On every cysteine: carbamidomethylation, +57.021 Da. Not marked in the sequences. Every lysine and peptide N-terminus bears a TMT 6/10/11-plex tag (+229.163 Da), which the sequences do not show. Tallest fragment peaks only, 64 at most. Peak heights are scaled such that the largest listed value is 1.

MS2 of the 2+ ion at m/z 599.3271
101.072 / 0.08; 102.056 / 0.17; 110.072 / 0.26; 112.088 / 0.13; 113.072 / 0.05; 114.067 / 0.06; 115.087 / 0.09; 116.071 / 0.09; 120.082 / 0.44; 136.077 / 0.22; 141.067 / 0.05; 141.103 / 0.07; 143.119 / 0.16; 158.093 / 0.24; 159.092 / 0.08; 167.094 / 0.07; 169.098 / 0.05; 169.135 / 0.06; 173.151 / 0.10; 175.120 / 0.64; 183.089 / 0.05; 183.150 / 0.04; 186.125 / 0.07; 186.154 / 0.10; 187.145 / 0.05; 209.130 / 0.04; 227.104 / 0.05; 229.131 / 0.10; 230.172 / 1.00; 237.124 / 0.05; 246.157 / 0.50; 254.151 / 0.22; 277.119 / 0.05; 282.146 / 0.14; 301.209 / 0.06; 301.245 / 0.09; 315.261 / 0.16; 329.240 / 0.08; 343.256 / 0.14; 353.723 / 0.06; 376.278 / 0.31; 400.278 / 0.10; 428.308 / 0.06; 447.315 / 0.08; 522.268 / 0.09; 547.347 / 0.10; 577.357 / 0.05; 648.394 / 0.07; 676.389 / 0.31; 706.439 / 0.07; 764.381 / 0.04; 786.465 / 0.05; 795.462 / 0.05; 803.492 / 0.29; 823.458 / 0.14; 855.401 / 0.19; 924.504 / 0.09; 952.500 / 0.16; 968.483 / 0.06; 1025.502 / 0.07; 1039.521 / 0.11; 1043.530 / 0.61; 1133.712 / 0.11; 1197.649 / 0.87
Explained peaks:
mz,ion
175.120,y1
246.157,y2
522.268,y4
855.401,y7
343.256,b1
400.278,b2
547.347,b3
676.389,b4
823.458,b5
952.500,b6
158.093,y1-NH3
229.131,y2-NH3
315.261,a1
648.394,a4
795.462,a5
924.504,a6
1197.649,prec
102.056,imm(E)
112.088,imm(R-NH3)
120.082,imm(F)
230.172,intact tag
Proposed peptide: IGFEFEAR [99%]
Mods: only the fixed ones | Formula: C53[13C]4H85N12[15N]O15 | Theoretical neutral mass: 1196.6393 Da | Precursor mass error: +0.3 ppm | Share of listed intensity explained: 55% | Cleavages seen: 7 of 7 | Neutral mass: 1196.640 Da | Order not shown by the fragments: none

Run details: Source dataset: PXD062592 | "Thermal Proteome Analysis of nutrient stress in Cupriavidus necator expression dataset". Sample origin: Cupriavidus necator H16. Sample details: strain: H16; material: cells. Digestion: trypsin. The measurements were made on Q Exactive. Where isotope peaks gave a fragment's charge, it was converted to its singly charged m/z.